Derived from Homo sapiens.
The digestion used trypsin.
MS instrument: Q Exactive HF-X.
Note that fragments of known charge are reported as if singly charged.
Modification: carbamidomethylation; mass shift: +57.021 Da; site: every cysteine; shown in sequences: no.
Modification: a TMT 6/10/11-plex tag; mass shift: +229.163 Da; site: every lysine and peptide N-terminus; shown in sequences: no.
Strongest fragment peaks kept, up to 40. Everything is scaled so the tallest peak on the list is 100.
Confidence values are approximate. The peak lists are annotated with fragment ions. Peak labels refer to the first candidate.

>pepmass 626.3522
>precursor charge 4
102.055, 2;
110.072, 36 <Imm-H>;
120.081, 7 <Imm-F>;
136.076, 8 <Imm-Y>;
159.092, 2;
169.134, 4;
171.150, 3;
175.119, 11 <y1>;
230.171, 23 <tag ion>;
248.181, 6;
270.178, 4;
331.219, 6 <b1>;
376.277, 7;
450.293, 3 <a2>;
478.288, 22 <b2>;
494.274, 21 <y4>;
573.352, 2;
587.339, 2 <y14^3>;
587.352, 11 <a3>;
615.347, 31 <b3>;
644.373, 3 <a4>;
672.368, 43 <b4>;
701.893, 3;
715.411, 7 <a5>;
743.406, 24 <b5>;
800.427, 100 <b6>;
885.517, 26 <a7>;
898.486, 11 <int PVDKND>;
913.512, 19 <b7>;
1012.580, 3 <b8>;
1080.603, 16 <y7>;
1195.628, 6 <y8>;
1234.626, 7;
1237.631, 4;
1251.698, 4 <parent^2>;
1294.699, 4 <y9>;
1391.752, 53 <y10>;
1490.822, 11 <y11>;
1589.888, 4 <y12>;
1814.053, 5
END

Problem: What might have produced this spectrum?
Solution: TFHGAGLVVPVDKNDVGYR
Probability: 0.99